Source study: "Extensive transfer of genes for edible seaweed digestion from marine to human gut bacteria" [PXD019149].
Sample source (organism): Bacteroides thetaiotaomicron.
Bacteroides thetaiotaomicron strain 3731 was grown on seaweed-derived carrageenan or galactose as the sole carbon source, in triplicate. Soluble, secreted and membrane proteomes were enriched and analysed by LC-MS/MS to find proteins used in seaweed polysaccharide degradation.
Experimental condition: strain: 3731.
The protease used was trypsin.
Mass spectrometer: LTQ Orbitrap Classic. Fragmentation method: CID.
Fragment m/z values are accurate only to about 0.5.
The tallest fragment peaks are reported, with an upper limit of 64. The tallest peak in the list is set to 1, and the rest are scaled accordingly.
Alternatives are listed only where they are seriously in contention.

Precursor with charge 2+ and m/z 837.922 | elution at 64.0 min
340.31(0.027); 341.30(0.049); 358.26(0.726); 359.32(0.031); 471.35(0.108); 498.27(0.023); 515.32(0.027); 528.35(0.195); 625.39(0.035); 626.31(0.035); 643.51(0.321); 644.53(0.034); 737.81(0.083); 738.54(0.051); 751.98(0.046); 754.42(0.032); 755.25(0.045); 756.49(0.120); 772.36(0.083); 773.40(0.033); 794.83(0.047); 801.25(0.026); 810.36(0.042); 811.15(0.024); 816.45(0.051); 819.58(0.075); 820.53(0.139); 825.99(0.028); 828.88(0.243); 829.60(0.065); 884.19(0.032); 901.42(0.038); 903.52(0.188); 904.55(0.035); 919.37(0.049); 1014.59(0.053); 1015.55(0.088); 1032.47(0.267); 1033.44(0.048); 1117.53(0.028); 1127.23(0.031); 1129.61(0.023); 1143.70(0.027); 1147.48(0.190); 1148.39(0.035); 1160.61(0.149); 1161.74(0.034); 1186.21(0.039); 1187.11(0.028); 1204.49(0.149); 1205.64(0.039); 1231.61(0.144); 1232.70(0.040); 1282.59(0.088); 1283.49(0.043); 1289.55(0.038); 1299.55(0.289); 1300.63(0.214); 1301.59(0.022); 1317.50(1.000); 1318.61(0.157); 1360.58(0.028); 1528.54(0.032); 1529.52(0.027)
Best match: LSNEAQEFLDGLPNK
How sure: very high, 99%
Share of listed intensity explained: 77% | Bonds covered: 8 of 14 | From protein: Type II toxin-antitoxin system RelE/ParE family toxin (GAN91_28035, A0A6I0MLL3) | Location: 11-25 | Observed mass: 1673.829 Da
Matched peaks: 358.26 (y(3)), 471.35 (y(4)), 528.35 (y(5)), 756.49 (y(7)), 903.52 (y(8)), 1160.61 (y(10)), 1231.61 (y(11)), 737.81 (y(13)(2+)), 515.32 (b(5)), 772.36 (b(7)), 919.37 (b(8)), 1147.48 (b(10)), 1204.49 (b(11)), 1317.50 (b(12)), 340.31 (y(3)-H2O), 498.27 (b(5)-NH3), 754.42 (b(7)-H2O), 755.25 (b(7)-NH3), 901.42 (b(8)-H2O), 1129.61 (b(10)-H2O), 1299.55 (b(12)-H2O), 643.51 (y(6) or b(6)), 1015.55 (y(9)-NH3 or b(9)-NH3), 1032.47 (b(9) or y(9)), 828.88 (p-H2O(2+)), 359.32 (y(3) isotope), 773.40 (b(7) isotope), 904.55 (y(8) isotope), 1148.39 (b(10) isotope), 1161.74 (y(10) isotope), 1205.64 (b(11) isotope), 1232.70 (y(11) isotope), 1318.61 (b(12) isotope)